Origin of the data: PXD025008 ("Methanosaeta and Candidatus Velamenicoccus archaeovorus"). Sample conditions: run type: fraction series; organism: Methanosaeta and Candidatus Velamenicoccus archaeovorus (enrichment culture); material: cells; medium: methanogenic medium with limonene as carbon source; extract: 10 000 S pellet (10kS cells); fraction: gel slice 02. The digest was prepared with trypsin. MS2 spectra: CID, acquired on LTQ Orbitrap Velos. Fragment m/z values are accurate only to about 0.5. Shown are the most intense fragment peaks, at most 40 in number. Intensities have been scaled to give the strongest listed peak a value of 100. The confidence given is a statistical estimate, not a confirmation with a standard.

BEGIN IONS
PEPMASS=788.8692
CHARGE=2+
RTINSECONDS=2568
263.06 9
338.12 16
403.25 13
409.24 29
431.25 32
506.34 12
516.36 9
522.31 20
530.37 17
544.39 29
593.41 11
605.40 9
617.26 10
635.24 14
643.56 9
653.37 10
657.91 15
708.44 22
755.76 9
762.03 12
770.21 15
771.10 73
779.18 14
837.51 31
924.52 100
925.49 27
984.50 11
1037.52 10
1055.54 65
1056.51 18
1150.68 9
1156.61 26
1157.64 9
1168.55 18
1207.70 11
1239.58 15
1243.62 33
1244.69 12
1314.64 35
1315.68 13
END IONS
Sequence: VYASTMSEDALAYR, very high
PTMs: none
Elemental formula: C68H105N17O24S
Calculated mass: 1575.7239 Da
Error: -0.0 ppm
Matched intensity: 68%
Cleavages seen: 10 of 13
Interpreted peaks: 263.06 [b2]; 338.12 [y2]; 403.25 [b4-18]; 409.24 [y3]; 522.31 [b5 or y4]; 593.41 [y5]; 635.24 [b6-18]; 653.37 [b6]; 657.91 [y12^2+]; 708.44 [y6]; 837.51 [y7]; 924.52 [y8]; 925.49 [y8 M+1]; 984.50 [b9]; 1037.52 [b10-18 or y9-18]; 1055.54 [y9]; 1056.51 [y9 M+1]; 1156.61 [y10]; 1157.64 [y10 M+1]; 1168.55 [b11]; 1239.58 [b12]; 1243.62 [y11]; 1244.69 [y11 M+1]; 1314.64 [y12]; 1315.68 [y12 M+1]